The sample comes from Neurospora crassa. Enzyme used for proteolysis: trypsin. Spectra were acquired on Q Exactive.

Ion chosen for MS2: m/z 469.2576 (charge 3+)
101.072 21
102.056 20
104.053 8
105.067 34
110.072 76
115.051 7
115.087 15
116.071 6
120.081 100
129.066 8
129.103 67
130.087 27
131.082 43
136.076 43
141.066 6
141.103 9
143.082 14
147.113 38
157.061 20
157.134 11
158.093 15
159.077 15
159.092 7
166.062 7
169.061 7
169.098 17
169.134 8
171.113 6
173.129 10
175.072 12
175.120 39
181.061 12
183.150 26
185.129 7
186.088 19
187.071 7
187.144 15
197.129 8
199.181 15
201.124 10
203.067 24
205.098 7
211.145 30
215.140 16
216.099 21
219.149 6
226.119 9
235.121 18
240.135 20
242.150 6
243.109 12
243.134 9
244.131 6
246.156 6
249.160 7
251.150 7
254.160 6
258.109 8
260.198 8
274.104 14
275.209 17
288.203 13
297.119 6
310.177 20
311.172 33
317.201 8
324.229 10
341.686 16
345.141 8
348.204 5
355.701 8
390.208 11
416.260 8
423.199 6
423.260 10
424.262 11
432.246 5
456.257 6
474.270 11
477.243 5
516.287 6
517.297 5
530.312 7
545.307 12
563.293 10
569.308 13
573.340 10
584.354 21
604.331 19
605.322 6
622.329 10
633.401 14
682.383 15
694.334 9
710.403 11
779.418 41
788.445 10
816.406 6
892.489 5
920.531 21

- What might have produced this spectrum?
  SANAGLLPHEVAAR
Assignment confidence: near certain, 99%

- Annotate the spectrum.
  y1: 175.120
y2: 246.156
y4: 416.260
y5: 545.307
y6^2+: 341.686
y7: 779.418
y7^2+: 390.208
y8: 892.489
b2: 159.077
y1-NH3: 158.093
b2-H2O: 141.066
a2: 131.082
imm(E): 102.056
imm(H): 110.072

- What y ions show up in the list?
  y1, y2, y4, y5, y6, y7 and y8.